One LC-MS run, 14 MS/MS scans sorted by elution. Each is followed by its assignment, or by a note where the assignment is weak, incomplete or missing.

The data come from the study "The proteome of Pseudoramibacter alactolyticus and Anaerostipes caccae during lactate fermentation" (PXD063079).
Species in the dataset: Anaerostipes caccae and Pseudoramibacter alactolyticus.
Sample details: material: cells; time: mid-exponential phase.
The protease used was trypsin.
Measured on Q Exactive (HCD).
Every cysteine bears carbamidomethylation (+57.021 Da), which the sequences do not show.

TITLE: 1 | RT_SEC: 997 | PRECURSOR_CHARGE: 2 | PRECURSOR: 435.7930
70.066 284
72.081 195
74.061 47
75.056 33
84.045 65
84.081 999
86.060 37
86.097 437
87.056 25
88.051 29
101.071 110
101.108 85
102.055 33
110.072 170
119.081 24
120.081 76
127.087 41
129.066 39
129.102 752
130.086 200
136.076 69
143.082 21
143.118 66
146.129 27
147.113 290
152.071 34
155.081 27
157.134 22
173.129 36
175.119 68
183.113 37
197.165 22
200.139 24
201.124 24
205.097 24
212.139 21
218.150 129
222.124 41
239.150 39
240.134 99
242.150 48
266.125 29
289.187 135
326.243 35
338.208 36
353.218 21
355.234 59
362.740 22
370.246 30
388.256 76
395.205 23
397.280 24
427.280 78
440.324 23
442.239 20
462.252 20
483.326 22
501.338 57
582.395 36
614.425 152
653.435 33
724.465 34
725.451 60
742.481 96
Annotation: 147.113 y1 +K, 218.150 y2 +A, 289.187 y3 +A, 388.256 y4 +V, 501.338 y5 +L, 614.425 y6 +L, 742.481 y7 +Q, 370.246 b3 +KQL, 483.326 b4 +L, 582.395 b5 +V, 653.435 b6 +A, 724.465 b7 +A, 362.740 b7(2+), 129.102 y1-H2O, 130.086 y1-NH3, 200.139 y2-H2O, 201.124 y2-NH3, 725.451 y7-NH3, 239.150 b2-H2O, 240.134 b2-NH3, 353.218 b3-NH3, 101.108 a1, 427.280 precursor-NH3(2+), 242.150 int. VAA, 326.243 int. LLV, 355.234 int. QLL, 397.280 int. LLVA, 72.081 immonium V, 84.045 immonium Q-NH3, 84.081 immonium K-NH3, 86.097 immonium L/I, 101.071 immonium Q
Proposed peptide: KQLLVAAK
Match probability: 0.99
Not ruled out: none
Formula: C40H75N11O10
Precursor mass error: +1.8 ppm
Bonds covered: 7 of 7
Neutral mass: 869.571 Da

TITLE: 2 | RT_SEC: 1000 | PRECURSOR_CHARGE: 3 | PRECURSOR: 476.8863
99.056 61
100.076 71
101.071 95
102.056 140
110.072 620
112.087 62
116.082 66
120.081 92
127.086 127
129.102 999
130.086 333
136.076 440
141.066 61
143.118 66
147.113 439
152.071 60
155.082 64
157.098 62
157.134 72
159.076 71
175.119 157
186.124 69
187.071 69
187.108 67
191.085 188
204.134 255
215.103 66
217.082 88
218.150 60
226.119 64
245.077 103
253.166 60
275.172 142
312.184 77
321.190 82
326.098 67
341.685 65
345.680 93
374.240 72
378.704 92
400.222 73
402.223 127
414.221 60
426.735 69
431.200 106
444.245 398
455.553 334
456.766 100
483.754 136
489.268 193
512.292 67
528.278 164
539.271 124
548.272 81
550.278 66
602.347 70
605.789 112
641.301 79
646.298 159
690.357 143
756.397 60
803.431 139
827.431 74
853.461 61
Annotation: 147.113 y1 +K, 690.357 y6, 345.680 y6(2+), 803.431 y7 +L, 402.223 y7(2+), 483.754 y8(2+) +Y, 548.272 y9(2+) +E, 605.789 y10(2+) +D, 641.301 y11(2+) +A, 129.102 y1-H2O, 130.086 y1-NH3, 539.271 y9-H2O(2+), 155.082 b2-CH4SO, 191.085 a2, 455.553 precursor-CH4SO(3+), 102.056 immonium E, 112.087 immonium R-NH3, 136.076 immonium Y
Proposed peptide: M(+15.99)ADEYLGRENSK
Match probability: 0.99
Not ruled out: none
Formula: C58H93N17O23S
Precursor mass error: +1.4 ppm
Bonds covered: 7 of 11
Neutral mass: 1427.637 Da

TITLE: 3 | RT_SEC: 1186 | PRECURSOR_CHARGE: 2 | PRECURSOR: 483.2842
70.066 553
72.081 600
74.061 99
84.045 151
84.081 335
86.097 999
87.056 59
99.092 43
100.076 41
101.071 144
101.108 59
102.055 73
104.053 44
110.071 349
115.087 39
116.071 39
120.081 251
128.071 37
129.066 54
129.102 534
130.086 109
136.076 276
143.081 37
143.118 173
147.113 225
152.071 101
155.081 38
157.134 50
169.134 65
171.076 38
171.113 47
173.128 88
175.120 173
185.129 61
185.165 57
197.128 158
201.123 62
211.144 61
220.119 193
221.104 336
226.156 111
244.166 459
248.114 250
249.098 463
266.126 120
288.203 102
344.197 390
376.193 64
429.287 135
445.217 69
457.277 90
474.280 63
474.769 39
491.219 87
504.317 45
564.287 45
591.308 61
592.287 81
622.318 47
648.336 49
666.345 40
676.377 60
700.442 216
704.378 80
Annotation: 147.113 y1 +K, 244.166 y2 +P, 504.317 y4 +FI, 700.442 y6 +PV, 266.126 b2 +QH, 129.102 y1-H2O, 130.086 y1-NH3, 226.156 y2-H2O, 248.114 b2-H2O, 249.098 b2-NH3, 445.217 b4-NH3, 591.308 b5-H2O, 592.287 b5-NH3, 101.071 a1, 474.280 precursor-H2O(2+), 474.769 precursor-NH3(2+), 169.134 int. PV-CO, 197.128 int. PV, 211.144 int. IP, 344.197 int. PVF, 70.066 immonium P, 72.081 immonium V, 84.045 immonium Q-NH3, 84.081 immonium K-NH3, 86.097 immonium L/I, 101.108 immonium K, 110.071 immonium H, 120.081 immonium F
Proposed peptide: QHPVFIPK
Match probability: 0.95
Not ruled out: none
Formula: C47H72N12O10
Precursor mass error: +4.6 ppm
Bonds covered: 4 of 7
Neutral mass: 964.554 Da

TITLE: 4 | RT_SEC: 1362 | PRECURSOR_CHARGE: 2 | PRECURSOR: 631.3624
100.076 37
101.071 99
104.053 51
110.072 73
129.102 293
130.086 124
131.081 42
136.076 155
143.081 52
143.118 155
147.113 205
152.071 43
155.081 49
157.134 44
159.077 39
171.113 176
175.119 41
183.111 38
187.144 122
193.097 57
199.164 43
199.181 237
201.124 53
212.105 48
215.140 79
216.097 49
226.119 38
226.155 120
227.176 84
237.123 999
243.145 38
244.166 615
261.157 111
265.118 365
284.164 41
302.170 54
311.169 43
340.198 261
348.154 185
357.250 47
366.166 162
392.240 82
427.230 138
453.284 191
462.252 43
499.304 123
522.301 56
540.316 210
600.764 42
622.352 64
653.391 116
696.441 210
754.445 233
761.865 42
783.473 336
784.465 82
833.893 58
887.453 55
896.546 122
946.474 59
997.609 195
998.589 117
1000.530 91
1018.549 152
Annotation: 147.113 y1 +K, 244.166 y2 +P, 357.250 y3 +I, 696.441 y6 +PNK, 783.473 y7 +S, 392.240 y7(2+), 997.609 y9 +TI, 499.304 y9(2+), 265.118 b2 +TY, 366.166 b3 +T, 1018.549 b9, 129.102 y1-H2O, 130.086 y1-NH3, 226.155 y2-H2O, 348.154 b3-H2O, 237.123 a2, 622.352 precursor-H2O(2+), 183.111 int. IS-H2O, 187.144 int. TI-CO, 201.124 int. IS, 212.105 int. PN, 215.140 int. TI, 243.145 int. NK, 302.170 int. TIS, 340.198 int. PNK, 427.230 int. SPNK, 453.284 int. PNKI, 136.076 immonium Y
Proposed peptide: TYTISPNKIPK
Match probability: 0.99
Not ruled out: none
Formula: C58H96N14O17
Precursor mass error: +1.9 ppm
Bonds covered: 7 of 10
Neutral mass: 1260.710 Da

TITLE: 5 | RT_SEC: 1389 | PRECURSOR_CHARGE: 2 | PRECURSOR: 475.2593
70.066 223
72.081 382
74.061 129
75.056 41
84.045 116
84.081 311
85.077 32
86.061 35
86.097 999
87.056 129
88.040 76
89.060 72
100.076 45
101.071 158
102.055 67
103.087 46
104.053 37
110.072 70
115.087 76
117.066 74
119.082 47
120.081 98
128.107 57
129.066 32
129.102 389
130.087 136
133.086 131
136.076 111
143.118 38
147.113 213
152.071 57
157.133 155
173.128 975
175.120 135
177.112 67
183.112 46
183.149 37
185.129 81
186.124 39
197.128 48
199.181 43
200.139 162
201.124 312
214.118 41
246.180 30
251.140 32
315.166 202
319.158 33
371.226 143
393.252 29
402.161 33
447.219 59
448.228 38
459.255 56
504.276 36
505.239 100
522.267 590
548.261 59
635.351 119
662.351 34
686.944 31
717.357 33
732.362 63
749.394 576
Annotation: 175.120 y1 +R, 522.267 y4 +PSY, 635.351 y5 +I, 749.394 y6 +N, 201.124 b2 +TV, 315.166 b3 +N, 505.239 y4-NH3, 732.362 y6-NH3, 183.112 b2-H2O, 74.061 a1, 173.128 a2, 186.124 int. VN-CO, 214.118 int. VN, 70.066 immonium P, 72.081 immonium V, 86.097 immonium L/I, 87.056 immonium N, 136.076 immonium Y
Proposed peptide: TVNIPSYR
Match probability: 0.98
Not ruled out: none
Formula: C42H68N12O13
Precursor mass error: +1.2 ppm
Bonds covered: 4 of 7
Neutral mass: 948.504 Da

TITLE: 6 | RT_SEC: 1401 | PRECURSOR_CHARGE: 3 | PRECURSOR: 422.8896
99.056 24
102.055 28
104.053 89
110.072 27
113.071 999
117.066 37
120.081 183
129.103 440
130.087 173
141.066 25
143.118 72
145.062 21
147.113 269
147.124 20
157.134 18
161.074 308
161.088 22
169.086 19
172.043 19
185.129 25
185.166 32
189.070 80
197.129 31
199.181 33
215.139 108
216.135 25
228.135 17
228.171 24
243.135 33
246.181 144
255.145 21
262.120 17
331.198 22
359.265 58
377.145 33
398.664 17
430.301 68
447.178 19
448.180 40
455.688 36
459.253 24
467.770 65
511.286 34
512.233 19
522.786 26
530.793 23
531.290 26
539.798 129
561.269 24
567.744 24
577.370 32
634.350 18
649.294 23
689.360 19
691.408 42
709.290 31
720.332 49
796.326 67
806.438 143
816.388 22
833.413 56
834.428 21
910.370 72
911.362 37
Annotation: 147.113 y1 +K, 246.181 y2 +V, 359.265 y3 +L, 430.301 y4 +A, 577.370 y5 +F, 691.408 y6 +N, 806.438 y7 +D, 467.770 y8(2+) +K, 511.286 y9(2+) +S, 539.798 y10(2+) +G, 189.070 b2 +GM, 129.103 y1-H2O, 130.087 y1-NH3, 228.171 y2-H2O, 459.253 y8-NH3(2+), 530.793 y10-H2O(2+), 531.290 y10-NH3(2+), 161.074 a2, 117.066 int. GS-CO, 145.062 int. GS, 157.134 int. AL-CO, 185.129 int. AL, 216.135 int. SK, 262.120 int. NF, 377.145 int. DNF, 448.180 int. DNFA, 104.053 immonium M, 120.081 immonium F
Proposed peptide: GMGSKDNFALVK
Match probability: 0.99
Not ruled out: none
Formula: C55H91N15O17S
Precursor mass error: +2.5 ppm
Bonds covered: 10 of 11
Neutral mass: 1265.647 Da

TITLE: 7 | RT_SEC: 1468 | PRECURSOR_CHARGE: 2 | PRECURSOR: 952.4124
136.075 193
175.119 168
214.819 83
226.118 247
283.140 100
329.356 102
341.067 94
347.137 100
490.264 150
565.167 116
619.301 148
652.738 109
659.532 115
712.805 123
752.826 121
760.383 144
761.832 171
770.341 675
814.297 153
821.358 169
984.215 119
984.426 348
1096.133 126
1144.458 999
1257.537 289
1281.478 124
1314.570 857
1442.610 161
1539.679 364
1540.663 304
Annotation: 175.119 y1 +R, 490.264 y4 +TVD, 619.301 y5 +E, 821.358 y7 +SD, 984.426 y8 +Y, 1144.458 y9 +C, 1257.537 y10 +I, 1314.570 y11 +G, 1442.610 y12 +Q, 1539.679 y13 +P, 770.341 y13(2+), 712.805 y12-H2O(2+), 761.832 y13-NH3(2+), 347.137 b3-H2O, 226.118 int. PQ, 283.140 int. PQG, 136.075 immonium Y
Proposed peptide: YSNPQGICYSDETVDR
Match probability: 0.99
Not ruled out: none
Formula: C79H118N22O31S
Precursor mass error: +2.5 ppm
Bonds covered: 10 of 15
Neutral mass: 1902.810 Da

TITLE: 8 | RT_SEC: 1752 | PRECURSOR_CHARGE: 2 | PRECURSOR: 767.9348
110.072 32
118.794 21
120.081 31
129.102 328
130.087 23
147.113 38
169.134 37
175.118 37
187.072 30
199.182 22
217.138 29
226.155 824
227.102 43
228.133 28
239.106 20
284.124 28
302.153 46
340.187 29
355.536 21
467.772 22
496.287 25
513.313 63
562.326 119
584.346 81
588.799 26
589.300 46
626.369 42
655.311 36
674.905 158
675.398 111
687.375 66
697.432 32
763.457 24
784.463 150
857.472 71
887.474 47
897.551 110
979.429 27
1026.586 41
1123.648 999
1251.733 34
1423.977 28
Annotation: 175.118 y1 +R, 513.313 y5, 584.346 y6 +A, 697.432 y7 +L, 784.463 y8 +S, 897.551 y9 +L, 1026.586 y10 +E, 1123.648 y11 +P, 562.326 y11(2+), 1251.733 y12 +K, 626.369 y12(2+), 674.905 y13(2+) +P, 187.072 b2 +GE, 284.124 b3 +P, 496.287 y5-NH3, 226.155 int. PK, 227.102 int. EP, 340.187 int. PEL
Proposed peptide: GEPKPELSLAPVAAR
Match probability: 0.99
Not ruled out: none
Formula: C68H115N19O21
Precursor mass error: +2.3 ppm
Bonds covered: 10 of 14
Neutral mass: 1533.855 Da

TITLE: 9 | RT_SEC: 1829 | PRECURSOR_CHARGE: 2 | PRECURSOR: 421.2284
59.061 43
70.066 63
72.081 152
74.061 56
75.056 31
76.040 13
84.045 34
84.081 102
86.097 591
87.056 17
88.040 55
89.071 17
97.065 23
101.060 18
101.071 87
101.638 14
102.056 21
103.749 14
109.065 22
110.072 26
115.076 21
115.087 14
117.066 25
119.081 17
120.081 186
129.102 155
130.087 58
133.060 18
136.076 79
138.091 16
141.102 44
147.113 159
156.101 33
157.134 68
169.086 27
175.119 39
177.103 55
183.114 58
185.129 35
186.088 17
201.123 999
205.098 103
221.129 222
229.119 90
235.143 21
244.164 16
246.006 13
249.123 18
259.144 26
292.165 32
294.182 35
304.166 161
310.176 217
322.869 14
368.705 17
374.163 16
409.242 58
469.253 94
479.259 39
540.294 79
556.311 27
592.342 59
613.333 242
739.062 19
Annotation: 147.113 y1 +K, 310.176 y2 +Y, 409.242 y3 +V, 556.311 y4 +F, 613.333 y5 +G, 229.119 b2 +DL, 129.102 y1-H2O, 130.087 y1-NH3, 292.165 y2-H2O, 88.040 a1, 201.123 a2, 177.103 int. GF-CO, 205.098 int. GF, 304.166 int. GFV, 72.081 immonium V, 84.081 immonium K-NH3, 86.097 immonium L/I, 120.081 immonium F, 136.076 immonium Y
Proposed peptide: DLGFVYK
Match probability: 0.99
Not ruled out: none
Formula: C41H60N8O11
Precursor mass error: +4.9 ppm
Bonds covered: 5 of 6
Neutral mass: 840.442 Da

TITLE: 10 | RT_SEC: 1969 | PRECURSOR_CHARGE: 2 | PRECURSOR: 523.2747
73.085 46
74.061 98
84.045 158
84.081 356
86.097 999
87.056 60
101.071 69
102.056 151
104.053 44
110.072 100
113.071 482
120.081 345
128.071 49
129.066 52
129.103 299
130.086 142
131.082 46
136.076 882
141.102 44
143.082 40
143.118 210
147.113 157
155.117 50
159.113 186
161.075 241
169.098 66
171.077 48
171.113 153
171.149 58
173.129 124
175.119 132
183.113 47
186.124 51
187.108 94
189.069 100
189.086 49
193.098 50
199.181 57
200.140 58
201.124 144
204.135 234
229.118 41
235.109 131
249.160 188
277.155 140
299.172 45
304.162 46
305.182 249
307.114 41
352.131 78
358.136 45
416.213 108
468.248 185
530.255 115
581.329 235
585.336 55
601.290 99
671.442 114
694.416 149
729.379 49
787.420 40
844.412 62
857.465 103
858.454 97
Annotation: 147.113 y1 +K, 204.135 y2 +G, 305.182 y3 +T, 468.248 y4 +Y, 581.329 y5 +L, 694.416 y6 +I, 857.465 y7 +Y, 189.069 b2 +GM, 352.131 b3 +Y, 129.103 y1-H2O, 130.086 y1-NH3, 186.124 y2-H2O, 187.108 y2-NH3, 161.075 a2, 249.160 int. YI-CO, 277.155 int. YI, 74.061 immonium T, 84.081 immonium K-NH3, 86.097 immonium L/I, 104.053 immonium M, 136.076 immonium Y
Proposed peptide: GMYILYTGK
Match probability: 0.99
Not ruled out: none
Formula: C49H76N10O13S
Precursor mass error: +3.3 ppm
Bonds covered: 7 of 8
Neutral mass: 1044.535 Da

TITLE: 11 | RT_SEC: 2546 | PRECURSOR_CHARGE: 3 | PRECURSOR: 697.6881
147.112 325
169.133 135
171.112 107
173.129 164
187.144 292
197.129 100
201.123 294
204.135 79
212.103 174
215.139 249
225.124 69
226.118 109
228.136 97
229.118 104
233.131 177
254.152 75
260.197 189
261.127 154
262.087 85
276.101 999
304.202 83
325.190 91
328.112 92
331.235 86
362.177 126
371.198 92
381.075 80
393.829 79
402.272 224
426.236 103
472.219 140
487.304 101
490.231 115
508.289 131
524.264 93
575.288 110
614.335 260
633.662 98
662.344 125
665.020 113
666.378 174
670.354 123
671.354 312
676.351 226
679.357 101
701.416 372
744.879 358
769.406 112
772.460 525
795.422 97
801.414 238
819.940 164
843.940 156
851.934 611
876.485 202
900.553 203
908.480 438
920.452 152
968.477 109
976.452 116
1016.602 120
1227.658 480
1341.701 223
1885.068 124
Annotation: 147.112 y1 +K, 260.197 y2 +L, 331.235 y3 +A, 402.272 y4 +A, 701.416 y7 +GLE, 772.460 y8 +A, 900.553 y9 +K, 508.289 y10(2+) +D, 1227.658 y12 +PD, 614.335 y12(2+), 1341.701 y13 +N, 671.354 y13(2+), 744.879 y14(2+) +M(+15.99), 801.414 y15(2+) +I, 851.934 y16(2+) +T, 908.480 y17(2+) +L, 276.101 b3 +GAM(+15.99), 490.231 b5 +LT, 662.344 y13-H2O(2+), 819.940 y16-CH4SO(2+), 876.485 y17-CH4SO(2+), 212.103 b3-CH4SO, 325.190 b4-CH4SO, 426.236 b5-CH4SO, 472.219 b5-H2O, 676.351 precursor-CH4SO(3+), 171.112 int. GL, 187.144 int. LT-CO, 197.129 int. LT-H2O, 215.139 int. LT, 233.131 int. M(+15.99)L-CO, 261.127 int. M(+15.99)L, 262.087 int. M(+15.99)N, 328.112 int. PDD, 362.177 int. M(+15.99)LT
Proposed peptide: GAM(+15.99)LTIM(+15.99)NPDDKAGLEAALK
Match probability: 0.99
Not ruled out: none
Formula: C88H151N23O31S2
Precursor mass error: +1.8 ppm
Bonds covered: 14 of 19
Neutral mass: 2090.042 Da

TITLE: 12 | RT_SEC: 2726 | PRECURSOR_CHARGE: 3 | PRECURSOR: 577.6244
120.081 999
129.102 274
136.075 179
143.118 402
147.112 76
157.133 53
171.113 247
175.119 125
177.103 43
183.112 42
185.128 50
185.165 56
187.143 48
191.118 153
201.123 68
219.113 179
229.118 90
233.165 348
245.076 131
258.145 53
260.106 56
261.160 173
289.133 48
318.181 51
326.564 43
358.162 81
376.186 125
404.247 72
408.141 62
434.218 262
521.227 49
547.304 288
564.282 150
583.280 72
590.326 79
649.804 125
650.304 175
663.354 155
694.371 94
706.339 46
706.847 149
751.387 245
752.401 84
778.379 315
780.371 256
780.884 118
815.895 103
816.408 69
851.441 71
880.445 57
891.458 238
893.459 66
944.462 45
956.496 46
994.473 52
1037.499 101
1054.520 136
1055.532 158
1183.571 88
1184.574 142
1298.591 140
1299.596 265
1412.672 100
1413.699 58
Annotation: 175.119 y1 +R, 434.218 y3 +MQ, 547.304 y4 +I, 694.371 y5 +F, 751.387 y6 +G, 880.445 y7 +E, 994.473 y9 +GG, 590.326 b6, 851.441 b9 +FGG, 1037.499 b11 +EG, 1184.574 b12 +F, 706.339 b14-NH3(2+), 258.145 int. LGS, 120.081 immonium F
Proposed peptide: KLGSGFFGGEGFIMQR
Match probability: 0.90
Not ruled out: none
Formula: C79H119N21O21S
Precursor mass error: -5.6 ppm
Bonds covered: 8 of 15
Neutral mass: 1729.851 Da
Likely co-fragmented peptide: VAFLDEYLDVCKEK (3+), giving 147.112 y1, 171.113 b2, 318.181 b3, 404.247 y3, 564.282 y4, 663.354 y5, 778.379 y6, 891.458 y7, 1054.520 y8, 1183.571 y9, 1298.591 y10

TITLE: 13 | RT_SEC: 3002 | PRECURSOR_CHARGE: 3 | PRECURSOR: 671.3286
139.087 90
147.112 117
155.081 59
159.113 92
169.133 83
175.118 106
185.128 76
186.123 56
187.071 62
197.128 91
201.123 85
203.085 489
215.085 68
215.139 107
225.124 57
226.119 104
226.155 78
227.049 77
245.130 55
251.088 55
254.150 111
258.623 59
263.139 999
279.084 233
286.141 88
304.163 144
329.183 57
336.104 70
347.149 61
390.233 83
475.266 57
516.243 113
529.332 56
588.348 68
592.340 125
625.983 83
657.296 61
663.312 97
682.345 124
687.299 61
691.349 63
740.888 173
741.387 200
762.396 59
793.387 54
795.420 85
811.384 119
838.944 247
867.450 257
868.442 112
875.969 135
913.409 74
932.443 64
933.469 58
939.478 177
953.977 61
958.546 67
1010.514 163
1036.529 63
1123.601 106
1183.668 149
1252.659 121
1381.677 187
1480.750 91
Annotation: 147.112 y1 +K, 390.233 y4 +GSV, 682.345 y6 +YE, 811.384 y7 +E, 939.478 y8 +K, 1010.514 y9 +A, 1123.601 y10 +L, 1252.659 y11 +E, 1381.677 y12 +E, 691.349 y12(2+), 1480.750 y13 +V, 740.888 y13(2+), 838.944 y15(2+) +PV, 867.450 y16(2+) +G, 279.084 b2 +MM(+15.99), 336.104 b3 +G, 793.387 y7-H2O, 932.443 y17-NH3(2+), 215.085 b2-CH4SO, 251.088 a2, 254.150 int. GPV, 329.183 int. AKE, 741.387 y13(2+) 13C
Proposed peptide: MM(+15.99)GPVVEELAKEYEGSVK
Match probability: 0.55
Not ruled out: M(+15.99)MGPVVEELAKEYEGSVK [0.45]
The doubt is over which residue is modified.
Neutral mass: 2010.964 Da

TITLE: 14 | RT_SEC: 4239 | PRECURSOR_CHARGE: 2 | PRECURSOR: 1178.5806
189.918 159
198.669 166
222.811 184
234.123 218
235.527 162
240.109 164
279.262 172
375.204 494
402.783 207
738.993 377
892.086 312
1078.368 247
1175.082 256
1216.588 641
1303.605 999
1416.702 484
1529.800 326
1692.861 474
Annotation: 1216.588 y10, 1303.605 y11 +S, 1416.702 y12 +I, 1529.800 y13 +L, 1692.861 y14 +Y, 375.204 b3 +NFL, 234.123 a2
Proposed peptide: NFLSSDYLISPSEFMTTIYK
Match probability: 0.90
Not ruled out: none
Formula: C109H162N22O34S
Precursor mass error: +5.2 ppm
Bonds covered: 6 of 19
Neutral mass: 2355.147 Da